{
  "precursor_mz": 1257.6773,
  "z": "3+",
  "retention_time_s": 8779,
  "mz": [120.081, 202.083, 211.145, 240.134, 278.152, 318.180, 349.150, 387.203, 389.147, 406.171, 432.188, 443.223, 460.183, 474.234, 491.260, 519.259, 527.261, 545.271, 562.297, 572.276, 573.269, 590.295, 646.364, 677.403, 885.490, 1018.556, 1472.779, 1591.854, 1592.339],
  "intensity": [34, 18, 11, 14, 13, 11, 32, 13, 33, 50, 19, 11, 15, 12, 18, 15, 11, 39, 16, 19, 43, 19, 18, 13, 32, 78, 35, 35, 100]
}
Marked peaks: y2 = 278.15 | y10 = 1018.56 | b2 = 202.08 | b3 = 349.15 | b4 = 406.17 | b5 = 519.26 | b6 = 590.30 | b4-NH3 = 389.15 | b6-H2O = 572.28 | b6-NH3 = 573.27 | a5 = 491.26 | a6 = 562.30 | PL internal = 211.15 | APA internal = 240.13 | FGL internal = 318.18 | NQTV internal = 443.22 | PLQVHA internal = 646.36 | immonium F = 120.08
Best hit: NSFGLAPAAPLQVHAPLSPNQTVEISLPLSTVGSVMK - 60%
Observed mass: 3770.010 Da

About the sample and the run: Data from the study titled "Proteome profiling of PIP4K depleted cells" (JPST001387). Source organism: Homo sapiens. Sample conditions: strain: U2OS; material: cells. Protein cleavage by trypsin. Run on Q Exactive.